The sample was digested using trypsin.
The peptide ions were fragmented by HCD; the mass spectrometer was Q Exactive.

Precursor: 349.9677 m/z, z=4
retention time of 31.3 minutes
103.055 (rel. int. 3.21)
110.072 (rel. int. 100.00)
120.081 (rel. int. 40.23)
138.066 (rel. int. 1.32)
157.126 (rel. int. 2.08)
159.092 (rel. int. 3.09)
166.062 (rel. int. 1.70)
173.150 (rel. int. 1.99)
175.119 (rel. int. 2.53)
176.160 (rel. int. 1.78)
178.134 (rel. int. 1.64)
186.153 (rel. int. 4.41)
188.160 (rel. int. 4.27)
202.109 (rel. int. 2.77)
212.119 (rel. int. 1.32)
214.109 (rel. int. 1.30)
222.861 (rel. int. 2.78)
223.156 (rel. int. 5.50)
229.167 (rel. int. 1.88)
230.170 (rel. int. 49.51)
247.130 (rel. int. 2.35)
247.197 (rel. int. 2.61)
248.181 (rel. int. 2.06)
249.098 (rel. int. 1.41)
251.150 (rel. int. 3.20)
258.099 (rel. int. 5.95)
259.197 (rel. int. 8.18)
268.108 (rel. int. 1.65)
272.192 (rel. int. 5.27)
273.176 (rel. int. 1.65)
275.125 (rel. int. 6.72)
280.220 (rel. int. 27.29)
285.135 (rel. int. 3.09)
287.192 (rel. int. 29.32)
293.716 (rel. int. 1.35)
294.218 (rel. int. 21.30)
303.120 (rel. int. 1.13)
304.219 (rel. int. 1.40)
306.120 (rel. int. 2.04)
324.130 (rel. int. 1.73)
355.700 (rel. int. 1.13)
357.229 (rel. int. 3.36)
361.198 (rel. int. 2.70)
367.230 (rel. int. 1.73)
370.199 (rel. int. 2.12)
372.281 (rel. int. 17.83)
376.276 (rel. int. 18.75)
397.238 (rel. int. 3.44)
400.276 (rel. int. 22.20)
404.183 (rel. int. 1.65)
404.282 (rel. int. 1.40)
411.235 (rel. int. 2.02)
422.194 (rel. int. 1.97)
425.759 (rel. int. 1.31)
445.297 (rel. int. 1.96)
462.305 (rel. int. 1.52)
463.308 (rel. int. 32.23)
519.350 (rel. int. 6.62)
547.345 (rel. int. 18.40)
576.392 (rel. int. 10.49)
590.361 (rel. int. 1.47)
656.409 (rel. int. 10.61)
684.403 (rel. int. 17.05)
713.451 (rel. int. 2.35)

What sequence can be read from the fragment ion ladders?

Precursor: m/z 349.9677; charge: 4+; neutral mass: 1395.842 Da.

Here is the y series, read from the C-terminus and starting from water plus a proton (19.018):
y1 376.276: +357.258 = K(+229.16)
y2 463.308: +87.032 = S
y3 576.392: +113.084 = L/I
y4 713.451: +137.059 = H
Whole peptide (MH+) minus the last y ion: 683.40 = an open gap

b series, N-terminal residue first, counted from a proton (1.007):
b1 287.192: +286.185 = G with the terminal +229.16
b2 400.276: +113.084 = L/I
b3 547.345: +147.069 = F
b4 684.403: +137.058 = H

Spectrum assigned to (tmt)-GLFHHISK(tmt) (calc. 1395.839 Da). Note that the steps do not separate L from I.

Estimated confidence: almost certain, 99%
Labelled peaks:
110.072 immonium H
230.170 cleaved tag
120.081 immonium F
463.308 y2
287.192 b1
400.276 b2
376.276 y1
547.345 b3
372.281 a2
684.403 b4
656.409 a4
576.392 y3
259.197 a1
275.125 internal HH
519.350 a3
223.156 y2-H2O^2+
357.229 y4^2+
251.150 internal HI
285.135 internal FH
713.451 y4
247.130 internal HH-CO
411.235 b5^2+
422.194 internal FHH
445.297 y2-H2O
425.759 y5^2+